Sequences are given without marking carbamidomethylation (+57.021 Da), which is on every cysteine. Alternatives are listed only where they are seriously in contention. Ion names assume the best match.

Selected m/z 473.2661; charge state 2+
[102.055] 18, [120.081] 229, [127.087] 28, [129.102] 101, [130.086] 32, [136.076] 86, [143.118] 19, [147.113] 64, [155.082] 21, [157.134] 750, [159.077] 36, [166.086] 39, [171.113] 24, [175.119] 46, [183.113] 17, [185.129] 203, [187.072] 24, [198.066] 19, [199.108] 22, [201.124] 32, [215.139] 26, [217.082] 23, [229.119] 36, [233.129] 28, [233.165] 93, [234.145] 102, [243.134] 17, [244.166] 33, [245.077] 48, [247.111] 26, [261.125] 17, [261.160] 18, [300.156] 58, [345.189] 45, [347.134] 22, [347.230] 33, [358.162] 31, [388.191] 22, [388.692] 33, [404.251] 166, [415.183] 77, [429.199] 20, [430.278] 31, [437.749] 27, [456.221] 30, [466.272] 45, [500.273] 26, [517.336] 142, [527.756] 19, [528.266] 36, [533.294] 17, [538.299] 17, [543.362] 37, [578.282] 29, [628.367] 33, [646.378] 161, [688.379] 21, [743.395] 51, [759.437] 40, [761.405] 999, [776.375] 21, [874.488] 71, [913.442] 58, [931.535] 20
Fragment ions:
| m/z | ion |
|---|---|
| 147.113 | y1+ +K |
| 234.145 | y2+ +S |
| 347.230 | y3+ +L |
| 404.251 | y4+ +G |
| 517.336 | y5+ +L |
| 646.378 | y6+ +E |
| 761.405 | y7+ +D |
| 874.488 | y8+ +L |
| 437.749 | y8++ |
| 185.129 | b2+ +AL |
| 300.156 | b3+ +D |
| 429.199 | b4+ +E |
| 129.102 | y1-H2O+ |
| 130.086 | y1-NH3+ |
| 628.367 | y6-H2O+ |
| 743.395 | y7-H2O+ |
| 157.134 | a2+ |
| 143.118 | internal LG-CO |
| 171.113 | internal LG |
| 183.113 | internal LS-H2O |
| 201.124 | internal LS |
| 215.139 | internal EL-CO |
| 217.082 | internal DE-CO |
| 229.119 | internal LD |
| 243.134 | internal EL |
| 245.077 | internal DE |
| 358.162 | internal LDE |
| 415.183 | internal DELG |
| 102.055 | Imm-E |
Peptide call: ALDELGLSK
P(correct): 99%
Alternative assignments: none close
Modifications: none; Chemical formula: C41H72N10O15; Monoisotopic mass: 944.5179 Da; Mass error: -0.2 ppm; Share of listed intensity explained: 72%; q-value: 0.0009; Organism: Homo sapiens

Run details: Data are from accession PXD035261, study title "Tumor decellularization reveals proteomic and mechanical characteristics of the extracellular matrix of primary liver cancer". The sample was sourced from Homo sapiens. The study characterizes the extracellular matrix of primary liver cancers (hepatocellular carcinoma and cholangiocarcinoma) by decellularizing tumor and adjacent liver tissue and profiling the matrix proteome, alongside mechanical testing. Tumor and adjacent non-tumor matrix scaffolds from patients were analyzed by label-free proteomics, some with repeat injections. Cleaved with trypsin. Spectra from Orbitrap Fusion Lumos, fragmentation method HCD.